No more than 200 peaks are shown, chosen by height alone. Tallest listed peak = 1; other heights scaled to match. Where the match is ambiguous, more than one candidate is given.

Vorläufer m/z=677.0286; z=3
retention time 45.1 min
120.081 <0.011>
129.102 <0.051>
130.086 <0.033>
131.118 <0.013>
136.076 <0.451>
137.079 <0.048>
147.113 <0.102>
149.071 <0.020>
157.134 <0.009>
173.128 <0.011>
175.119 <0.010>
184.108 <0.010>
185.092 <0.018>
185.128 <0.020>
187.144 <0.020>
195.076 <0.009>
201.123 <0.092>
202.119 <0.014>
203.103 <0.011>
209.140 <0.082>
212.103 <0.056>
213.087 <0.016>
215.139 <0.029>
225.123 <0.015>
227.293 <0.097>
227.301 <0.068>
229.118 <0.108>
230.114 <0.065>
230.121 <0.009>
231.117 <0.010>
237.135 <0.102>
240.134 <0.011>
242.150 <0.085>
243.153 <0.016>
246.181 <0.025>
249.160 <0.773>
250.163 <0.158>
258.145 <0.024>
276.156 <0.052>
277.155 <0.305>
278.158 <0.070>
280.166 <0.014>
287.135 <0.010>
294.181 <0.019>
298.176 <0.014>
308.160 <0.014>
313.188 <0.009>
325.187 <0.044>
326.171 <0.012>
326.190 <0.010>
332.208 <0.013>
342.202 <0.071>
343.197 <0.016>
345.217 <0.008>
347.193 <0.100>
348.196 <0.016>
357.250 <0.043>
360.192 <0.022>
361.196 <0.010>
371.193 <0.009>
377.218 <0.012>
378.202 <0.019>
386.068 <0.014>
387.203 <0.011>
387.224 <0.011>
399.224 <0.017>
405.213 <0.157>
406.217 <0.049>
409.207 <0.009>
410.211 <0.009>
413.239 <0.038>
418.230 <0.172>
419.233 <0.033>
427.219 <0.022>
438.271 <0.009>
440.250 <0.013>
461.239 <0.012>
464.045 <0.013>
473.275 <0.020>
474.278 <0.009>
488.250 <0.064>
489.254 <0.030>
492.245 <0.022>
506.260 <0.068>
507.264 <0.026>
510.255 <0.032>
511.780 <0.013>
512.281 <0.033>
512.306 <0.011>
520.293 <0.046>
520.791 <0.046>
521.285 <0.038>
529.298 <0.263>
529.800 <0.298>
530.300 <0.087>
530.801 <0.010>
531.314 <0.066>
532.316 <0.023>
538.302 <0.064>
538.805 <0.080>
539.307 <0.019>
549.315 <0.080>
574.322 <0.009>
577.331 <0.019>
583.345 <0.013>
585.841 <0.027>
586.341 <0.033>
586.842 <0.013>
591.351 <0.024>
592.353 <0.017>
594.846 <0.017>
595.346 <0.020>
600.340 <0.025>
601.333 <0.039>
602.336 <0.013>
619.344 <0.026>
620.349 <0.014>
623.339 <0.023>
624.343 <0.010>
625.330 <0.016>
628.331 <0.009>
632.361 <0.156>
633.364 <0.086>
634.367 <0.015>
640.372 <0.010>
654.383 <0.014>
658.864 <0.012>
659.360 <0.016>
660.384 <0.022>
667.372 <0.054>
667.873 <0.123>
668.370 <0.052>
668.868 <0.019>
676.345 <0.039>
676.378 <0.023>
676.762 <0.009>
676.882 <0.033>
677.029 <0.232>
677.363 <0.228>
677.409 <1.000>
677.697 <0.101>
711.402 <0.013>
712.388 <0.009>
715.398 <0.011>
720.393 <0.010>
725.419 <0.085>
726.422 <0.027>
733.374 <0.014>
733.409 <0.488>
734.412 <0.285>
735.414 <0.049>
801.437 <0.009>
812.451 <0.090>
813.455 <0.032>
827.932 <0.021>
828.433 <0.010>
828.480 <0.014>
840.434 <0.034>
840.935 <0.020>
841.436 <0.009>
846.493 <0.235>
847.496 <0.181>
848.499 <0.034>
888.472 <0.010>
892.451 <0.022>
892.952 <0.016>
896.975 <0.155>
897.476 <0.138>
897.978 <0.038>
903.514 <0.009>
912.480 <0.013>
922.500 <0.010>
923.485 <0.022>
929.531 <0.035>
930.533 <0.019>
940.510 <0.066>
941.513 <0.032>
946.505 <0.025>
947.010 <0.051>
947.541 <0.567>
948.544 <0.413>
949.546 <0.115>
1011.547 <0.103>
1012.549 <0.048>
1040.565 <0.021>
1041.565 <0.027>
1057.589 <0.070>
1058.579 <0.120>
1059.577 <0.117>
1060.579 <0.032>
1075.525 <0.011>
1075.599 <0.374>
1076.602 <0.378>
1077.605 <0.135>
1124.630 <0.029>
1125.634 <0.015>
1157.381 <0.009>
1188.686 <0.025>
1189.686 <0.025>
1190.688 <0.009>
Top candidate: HVLTLTDQVTRFNEEVK (prob. 90%)
Mods: none
Molecular formula: C89H145N25O29
Calculated monoisotopic mass: 2028.0640 Da
Error: -0.0 ppm
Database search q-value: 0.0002
Protein match: Integrin beta-3 (ITGB3, P05106)
Location: 218-234
Species: Homo sapiens
Neutral mass: 2028.064 Da
Order not shown by the fragments: T4-L5, T6-D7, Q8-T10, R11-E14
Explained peaks: p^3 = 677.03 | p^3 13C = 677.36 | y15^2 = 896.98 | y15^2 13C = 897.48 | b2 = 237.14 | y1 = 147.11 | p^3 13C2 = 677.70 | a2 = 209.14 | y1-18 = 129.10 | y16^2 13C = 947.01 | y15^2 13C2 = 897.98 | y14^2 = 840.43 | y1-17 = 130.09 | y16^2 = 946.51 | y2 = 246.18 | b15^2 = 892.45 | b14^2 = 827.93 | y14^2 13C = 840.94 | y10^2 = 625.33 | b15^2 13C = 892.95 | y12^2 = 733.37 | b3-18 = 332.21 | y7^2 = 461.24 | Imm-F = 120.08 | b14^2 13C = 828.43 | y14^2 13C2 = 841.44

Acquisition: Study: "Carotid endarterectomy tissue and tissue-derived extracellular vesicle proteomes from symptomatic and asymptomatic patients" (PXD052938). The biological source of the sample is Homo sapiens. Proteolysis: trypsin. The fragmentation method was HCD, and the measurements were made on Orbitrap Exploris 480.